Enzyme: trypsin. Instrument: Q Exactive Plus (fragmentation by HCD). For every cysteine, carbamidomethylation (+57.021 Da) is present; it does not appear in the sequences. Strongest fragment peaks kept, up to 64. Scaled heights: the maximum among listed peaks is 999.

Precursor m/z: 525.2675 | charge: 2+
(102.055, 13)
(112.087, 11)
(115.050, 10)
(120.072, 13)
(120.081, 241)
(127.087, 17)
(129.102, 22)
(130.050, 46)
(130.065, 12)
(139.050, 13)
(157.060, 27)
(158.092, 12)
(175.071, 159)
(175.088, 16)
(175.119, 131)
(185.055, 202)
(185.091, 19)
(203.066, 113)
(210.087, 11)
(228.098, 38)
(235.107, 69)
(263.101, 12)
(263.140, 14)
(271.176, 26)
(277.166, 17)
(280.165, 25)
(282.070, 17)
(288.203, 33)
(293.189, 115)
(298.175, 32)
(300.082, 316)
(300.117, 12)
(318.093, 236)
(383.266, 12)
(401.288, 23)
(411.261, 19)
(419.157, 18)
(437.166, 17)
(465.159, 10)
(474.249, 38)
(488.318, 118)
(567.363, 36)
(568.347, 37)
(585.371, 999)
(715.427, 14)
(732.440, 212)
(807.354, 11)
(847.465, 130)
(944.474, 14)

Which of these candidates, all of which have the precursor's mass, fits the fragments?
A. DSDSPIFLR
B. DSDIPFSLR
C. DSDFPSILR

C fits best.

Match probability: 99%
Peak assignments: 175.119 y1, 288.203 y2, 401.288 y3, 488.318 y4, 585.371 y5, 293.189 y5^2, 732.440 y6, 847.465 y7, 203.066 b2, 318.093 b3, 465.159 b4, 158.092 y1-17, 271.176 y2-17, 567.363 y5-18, 568.347 y5-17, 185.055 b2-18, 300.082 b3-18, 175.071 a2, 437.166 a4, 185.091 int(PS), 235.107 int(DF-28), 263.101 int(DF), 280.165 int(PSI-18), 298.175 int(PSI), 411.261 int(PSIL), 112.087 immonium R-17, 120.081 immonium F